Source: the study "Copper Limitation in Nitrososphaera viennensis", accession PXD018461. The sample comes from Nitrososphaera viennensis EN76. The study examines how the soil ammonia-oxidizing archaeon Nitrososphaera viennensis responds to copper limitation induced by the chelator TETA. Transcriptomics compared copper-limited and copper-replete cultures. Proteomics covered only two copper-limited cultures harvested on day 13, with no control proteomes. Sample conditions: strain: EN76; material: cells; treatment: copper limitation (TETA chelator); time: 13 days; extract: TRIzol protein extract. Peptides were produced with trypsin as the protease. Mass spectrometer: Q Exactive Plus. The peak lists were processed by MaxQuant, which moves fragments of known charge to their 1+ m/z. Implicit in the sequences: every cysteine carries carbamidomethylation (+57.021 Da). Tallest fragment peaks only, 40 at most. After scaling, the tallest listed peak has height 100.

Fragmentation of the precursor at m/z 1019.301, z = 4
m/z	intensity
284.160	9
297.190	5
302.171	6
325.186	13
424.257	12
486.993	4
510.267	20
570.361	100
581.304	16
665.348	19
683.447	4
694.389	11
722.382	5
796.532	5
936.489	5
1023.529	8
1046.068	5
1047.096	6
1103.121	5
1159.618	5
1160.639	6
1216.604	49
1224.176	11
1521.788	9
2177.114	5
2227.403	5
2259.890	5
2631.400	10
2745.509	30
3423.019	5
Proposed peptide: TSIAHAIAEQHGILWQNIYSGIFRDLDEVLIPAGVVK
Estimated confidence: 90%
Mods: none
Species: Nitrososphaera viennensis
Residues the ladder does not order: T1-I3, A4-H5, A8-G12, L14-I18, Y19-V29, P32-K37
Peak labels:
284.160: b3-H2O
302.171: b3
325.186: internal PAGV
424.257: internal PAGVV
510.267: b5
570.361: y6
581.304: b6
665.348: b13++
683.447: y7
694.389: b7
796.532: y8
1046.068: y19++
1216.604: b12
2745.509: y24